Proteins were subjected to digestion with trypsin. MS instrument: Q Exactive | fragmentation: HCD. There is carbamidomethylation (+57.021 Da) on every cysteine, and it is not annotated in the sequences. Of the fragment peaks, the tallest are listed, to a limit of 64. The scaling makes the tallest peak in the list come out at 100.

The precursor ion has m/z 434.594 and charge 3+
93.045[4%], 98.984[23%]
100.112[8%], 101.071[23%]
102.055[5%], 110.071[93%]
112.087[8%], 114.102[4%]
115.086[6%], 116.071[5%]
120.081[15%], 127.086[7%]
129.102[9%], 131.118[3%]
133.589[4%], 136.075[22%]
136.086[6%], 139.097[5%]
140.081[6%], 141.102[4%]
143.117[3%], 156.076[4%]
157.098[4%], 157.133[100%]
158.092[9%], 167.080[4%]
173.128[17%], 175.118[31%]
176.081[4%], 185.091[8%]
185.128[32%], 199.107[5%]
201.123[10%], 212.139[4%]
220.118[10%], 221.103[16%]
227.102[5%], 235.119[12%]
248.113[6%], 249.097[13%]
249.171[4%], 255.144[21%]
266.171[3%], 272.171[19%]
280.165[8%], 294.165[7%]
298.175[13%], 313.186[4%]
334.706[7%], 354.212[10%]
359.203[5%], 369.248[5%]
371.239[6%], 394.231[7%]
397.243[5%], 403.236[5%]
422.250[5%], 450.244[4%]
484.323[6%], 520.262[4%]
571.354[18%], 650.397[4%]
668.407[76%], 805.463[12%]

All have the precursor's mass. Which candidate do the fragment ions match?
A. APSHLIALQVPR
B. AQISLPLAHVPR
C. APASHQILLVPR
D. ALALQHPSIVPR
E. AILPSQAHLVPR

Answer: D, ALALQHPSIVPR.

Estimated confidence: high
Peak identities:
101.071,imm(Q)
110.071,imm(H)
112.087,imm(R-NH3)
157.098,internal-PS-CO
157.133,a2+
158.092,y1-NH3+
167.080,internal-PS-H2O
173.128,internal-SI-CO
175.118,y1+
185.091,internal-PS
185.128,b2+
201.123,internal-SI
235.119,internal-HP
255.144,y2-NH3+
272.171,y2+
280.165,internal-PSI-H2O
298.175,internal-PSI
313.186,internal-ALQ
334.706,y6++
354.212,y3-NH3+
369.248,b4+
371.239,y3+
394.231,y7-H2O++
397.243,internal-PSIV
403.236,y7++
450.244,internal-ALQH
484.323,y4+
571.354,y5+
650.397,y6-H2O+
668.407,y6+
805.463,y7+